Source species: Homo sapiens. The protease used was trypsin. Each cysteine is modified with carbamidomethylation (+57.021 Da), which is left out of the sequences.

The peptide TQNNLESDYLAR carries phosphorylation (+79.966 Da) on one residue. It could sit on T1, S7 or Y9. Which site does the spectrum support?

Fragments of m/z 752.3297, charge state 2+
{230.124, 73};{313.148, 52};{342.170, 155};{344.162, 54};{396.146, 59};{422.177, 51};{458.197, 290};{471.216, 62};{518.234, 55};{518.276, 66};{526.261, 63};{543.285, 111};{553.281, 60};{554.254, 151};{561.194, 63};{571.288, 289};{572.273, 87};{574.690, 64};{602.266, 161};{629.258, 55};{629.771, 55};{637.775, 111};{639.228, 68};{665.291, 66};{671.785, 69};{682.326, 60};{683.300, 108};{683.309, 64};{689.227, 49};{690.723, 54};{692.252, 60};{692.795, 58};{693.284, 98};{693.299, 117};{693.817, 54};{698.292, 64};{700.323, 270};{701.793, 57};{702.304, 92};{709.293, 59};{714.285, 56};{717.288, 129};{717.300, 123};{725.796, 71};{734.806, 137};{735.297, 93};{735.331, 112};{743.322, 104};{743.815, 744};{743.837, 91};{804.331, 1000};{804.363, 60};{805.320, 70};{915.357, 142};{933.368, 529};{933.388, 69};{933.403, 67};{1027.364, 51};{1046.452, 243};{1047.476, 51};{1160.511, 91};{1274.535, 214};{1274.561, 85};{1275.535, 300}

The peptide is TQNNLESDY[+79.9663]LAR, with the modification on Y9. Looking at y4 at 602.266 and y5 at 717.300, the match is with Y9, not with S7. Localization to Y9 is in line with b4 at 458.197, y6 at 804.331 and y7 at 933.368; localization to T1 is not.

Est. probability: 99%
Assigned peaks:
m/z 804.33: y6
m/z 743.82: precursor-NH3(2+)
m/z 933.37: y7
m/z 1275.54: y10+i
m/z 458.20: b4
m/z 571.29: b5
m/z 700.32: b6
m/z 1046.45: y8
m/z 1274.54: y10
m/z 602.27: y4
m/z 554.25: b5-NH3
m/z 915.36: y7-H2O
m/z 717.30: y5
m/z 637.78: y10(2+)
m/z 543.29: a5
m/z 683.30: b6-NH3
m/z 743.32: precursor-H2O(2+)
m/z 693.28: y11-NH3(2+)
m/z 1160.51: y9
m/z 471.22: internal NNLE
m/z 682.33: b6-H2O
m/z 553.28: b5-H2O
m/z 692.80: y11-H2O(2+)
m/z 701.79: y11(2+)
m/z 629.26: y10-NH3(2+)
m/z 344.16: b3